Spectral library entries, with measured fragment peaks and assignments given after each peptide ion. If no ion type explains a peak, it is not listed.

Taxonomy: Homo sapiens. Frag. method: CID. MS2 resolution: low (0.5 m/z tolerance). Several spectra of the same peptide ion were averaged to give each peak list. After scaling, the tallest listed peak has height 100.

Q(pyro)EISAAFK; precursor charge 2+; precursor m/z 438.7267
147.20[8] = y1; 241.10[10] = b2; 294.20[68] = y2; 318.70[16] = y6 2+; 347.20[7] = y3-H2O; 354.00[39] = b3; 355.00[8] = b3 iso1; 365.30[98] = y3; 366.40[14] = y3 iso1; 429.80[100] = precursor-H2O 2+;
512.10[44] = b5; 523.40[94] = y5; 524.30[30] = y5 iso1; 583.20[67] = b6; 636.40[18] = y6; 637.50[5] = y6 iso1; 730.20[37] = b7; 731.30[13] = b7 iso1
Match confidence: probable

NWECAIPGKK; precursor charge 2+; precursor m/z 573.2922
273.20[27] = a2; 283.20[24] = b2-H2O; 301.20[41] = b2; 411.30[6] = y4-H2O; 413.20[3] = b3-NH3; 429.30[82] = y4; 516.40[27] = y9 2+ or b4-NH3; 533.30[5] = b4; 542.30[17] = y5; 543.30[7] = y5 iso1;
587.20[5] = b5-NH3; 604.20[15] = b5; 605.30[5] = b5 iso1; 613.60[14] = y6; 614.50[4] = y6 iso1; 689.30[5] = a6; 700.30[17] = b6-NH3; 701.40[7] = b6-NH3 iso1; 716.50[40] = y7; 827.60[5] = y8-H2O;
845.40[100] = y8; 846.60[40] = y8 iso1
Match confidence: confident

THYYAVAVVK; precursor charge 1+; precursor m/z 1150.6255
635.90[8] = b5; 735.10[25] = b6; 749.10[7] = y7; 806.00[56] = b7; 877.10[13] = a8; 887.10[14] = b8-H2O; 905.00[100] = b8; 912.20[7] = y8; 976.10[9] = a9; 1004.10[82] = b9;
1132.40[10] = precursor-H2O
Match confidence: confident

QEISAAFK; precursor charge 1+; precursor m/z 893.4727
582.20[100] = b6-H2O
Match confidence: confident